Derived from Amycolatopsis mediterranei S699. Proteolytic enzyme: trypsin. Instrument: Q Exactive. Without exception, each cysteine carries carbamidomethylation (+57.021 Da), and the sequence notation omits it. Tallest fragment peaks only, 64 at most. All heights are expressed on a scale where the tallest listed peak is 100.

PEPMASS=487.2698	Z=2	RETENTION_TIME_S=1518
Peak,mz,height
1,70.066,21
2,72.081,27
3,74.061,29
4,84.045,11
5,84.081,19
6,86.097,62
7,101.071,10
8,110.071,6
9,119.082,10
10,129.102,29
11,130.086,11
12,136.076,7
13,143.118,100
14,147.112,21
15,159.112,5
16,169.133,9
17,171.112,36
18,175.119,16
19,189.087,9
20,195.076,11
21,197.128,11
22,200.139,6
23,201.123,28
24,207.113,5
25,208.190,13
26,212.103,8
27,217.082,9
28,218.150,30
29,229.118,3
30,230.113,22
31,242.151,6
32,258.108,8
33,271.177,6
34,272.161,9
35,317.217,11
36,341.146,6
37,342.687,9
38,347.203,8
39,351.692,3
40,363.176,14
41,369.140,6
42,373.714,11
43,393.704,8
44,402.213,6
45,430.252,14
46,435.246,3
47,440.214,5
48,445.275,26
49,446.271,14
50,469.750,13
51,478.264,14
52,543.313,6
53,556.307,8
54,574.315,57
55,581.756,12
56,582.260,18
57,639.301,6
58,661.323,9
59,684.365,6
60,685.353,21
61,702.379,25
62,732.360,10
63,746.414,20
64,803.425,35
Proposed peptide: GLTQEGAVAK (prob. 0.99)
Chemical formula: C41H72N12O15
Monoisotopic mass: 972.5240 Da
Error: +1.1 ppm
Intensity explained: 70%
Bond coverage: 7 of 9
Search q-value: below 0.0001
Protein: GntR family transcriptional regulator (RAM_09340, A0A9R0NTK2)
Protein positions: 175-184
Taxon: Amycolatopsis mediterranei
Observed mass: 972.525 Da
Peak labels: {"imm(V)": 72.081, "imm(T)": 74.061, "imm(E-H2O)": 84.045, "imm(K-NH3)": 84.081, "imm(L/I)": 86.097, "imm(Q)": 101.071, "y(1)-H2O": 129.102, "y(1)-NH3": 130.086, "a(2)": 143.118, "y(1)": 147.112, "b(2)": 171.112, "y(2)-H2O": 200.139, "y(2)-NH3": 201.123, "int TQ-H2O": 212.103, "y(2)": 218.150, "int TQ": 230.113, "int AVA": 242.151, "int QE": 258.108, "b(3)": 272.161, "y(3)": 317.217, "y(7)-H2O^2+": 342.687, "y(7)^2+": 351.692, "y(8)-NH3^2+": 393.704, "y(8)^2+": 402.213, "y(5)": 445.275, "p-H2O^2+": 478.264, "y(6)-H2O": 556.307, "y(6)": 574.315, "b(7)-H2O": 639.301, "y(7)-H2O": 684.365, "y(7)-NH3": 685.353, "y(7)": 702.379, "y(8)": 803.425}